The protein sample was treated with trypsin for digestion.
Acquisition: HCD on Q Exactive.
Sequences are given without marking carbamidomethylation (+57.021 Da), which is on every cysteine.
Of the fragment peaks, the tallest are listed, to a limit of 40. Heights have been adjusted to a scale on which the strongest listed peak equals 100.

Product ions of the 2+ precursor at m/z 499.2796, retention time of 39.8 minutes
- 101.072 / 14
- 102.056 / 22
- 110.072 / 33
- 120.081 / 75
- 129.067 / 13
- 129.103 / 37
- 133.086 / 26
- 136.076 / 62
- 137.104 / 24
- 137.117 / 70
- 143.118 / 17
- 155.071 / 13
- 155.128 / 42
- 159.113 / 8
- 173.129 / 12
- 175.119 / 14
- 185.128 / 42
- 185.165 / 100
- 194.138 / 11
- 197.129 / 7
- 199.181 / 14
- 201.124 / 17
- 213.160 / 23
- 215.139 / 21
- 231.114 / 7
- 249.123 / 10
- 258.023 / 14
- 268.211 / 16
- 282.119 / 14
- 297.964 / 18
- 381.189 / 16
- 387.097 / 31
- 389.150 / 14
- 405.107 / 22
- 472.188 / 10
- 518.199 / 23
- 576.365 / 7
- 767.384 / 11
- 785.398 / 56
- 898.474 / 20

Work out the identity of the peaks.
a2+ = 185.165 | y1-H2O+ = 137.117 | y6+ = 785.398 | y1+ = 155.128 | internal ECD-H2O = 387.097 | b2+ = 213.160 | imm(E) = 102.056 | internal ECD = 405.107 | y7+ = 898.474 | y2+ = 268.211 | internal CDI = 389.150 | y6-H2O+ = 767.384

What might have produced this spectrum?
VLECDIIK[Label:13C(6)15N(2)] (almost certain, 99%)

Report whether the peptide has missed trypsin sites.
The peptide contains none.

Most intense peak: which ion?
The peak at m/z 185.165 is the ion a2+, which here means the first 2 residues (VL), charge 1+, minus CO.